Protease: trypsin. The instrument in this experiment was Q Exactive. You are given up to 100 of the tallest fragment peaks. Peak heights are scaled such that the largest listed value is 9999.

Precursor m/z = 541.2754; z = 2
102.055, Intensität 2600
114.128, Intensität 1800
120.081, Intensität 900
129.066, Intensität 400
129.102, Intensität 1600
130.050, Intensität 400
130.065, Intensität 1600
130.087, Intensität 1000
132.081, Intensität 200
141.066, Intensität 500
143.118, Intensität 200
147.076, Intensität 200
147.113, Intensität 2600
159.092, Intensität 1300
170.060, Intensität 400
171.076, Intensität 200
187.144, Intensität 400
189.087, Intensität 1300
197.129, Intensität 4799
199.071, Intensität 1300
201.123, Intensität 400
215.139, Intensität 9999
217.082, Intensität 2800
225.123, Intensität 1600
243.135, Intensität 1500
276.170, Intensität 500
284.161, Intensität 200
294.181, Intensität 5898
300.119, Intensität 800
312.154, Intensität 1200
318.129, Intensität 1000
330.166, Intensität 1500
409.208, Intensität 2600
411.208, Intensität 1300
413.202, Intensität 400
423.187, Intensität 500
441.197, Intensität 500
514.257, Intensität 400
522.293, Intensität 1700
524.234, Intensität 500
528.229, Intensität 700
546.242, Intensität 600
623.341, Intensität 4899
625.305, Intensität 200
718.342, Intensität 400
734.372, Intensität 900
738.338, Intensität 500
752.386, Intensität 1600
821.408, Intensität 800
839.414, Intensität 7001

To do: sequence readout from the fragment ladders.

The precursor m/z of 541.2754 at charge 2+ translates to a neutral mass of 1080.536 Da.

Stepping through the y ions from the C-terminus, beginning from water plus a proton (19.018):
y1 147.113: +128.095 = K
y2 294.181: +147.068 = F
y3 409.208: +115.027 = D
y4 522.293: +113.085 = L/I
y5 623.341: +101.048 = T
y6 752.386: +129.045 = E
y7 839.414: +87.028 = S
Difference between MH+ and the last y ion: 242.13 = a mass that would fit E + L/I, or K + N

Here is the b series, read from the N-terminus and starting from a proton (1.007):
b2 243.135: +242.128 = a mass that would fit E + L/I, or K + N
b3 330.166: +87.031 = S

So far the sequence reads [242.128]SETLDFK, with masses in place of the unread parts. Each L may be isoleucine.

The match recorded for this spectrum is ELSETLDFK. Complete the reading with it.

242.128 Da is EL, whose residues add up to 242.127.
Its calculated mass is 1080.534 Da, and the precursor gives 1080.536.

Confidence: 0.99
Annotated peaks:
  147.113 y1
  294.181 y2
  409.208 y3
  522.293 y4
  623.341 y5
  752.386 y6
  839.414 y7
  243.135 b2
  330.166 b3
  129.102 y1-H2O
  130.087 y1-NH3
  276.170 y2-H2O
  734.372 y6-H2O
  821.408 y7-H2O
  411.208 y7-H2O²⁺
  225.123 b2-H2O
  312.154 b3-H2O
  441.197 b4-H2O
  102.055 a1
  215.139 a2
  189.087 internal SE-CO
  199.071 internal SE-H2O
  201.123 internal LS
  217.082 internal SE
  300.119 internal SET-H2O
  318.129 internal SET
  120.081 Imm-F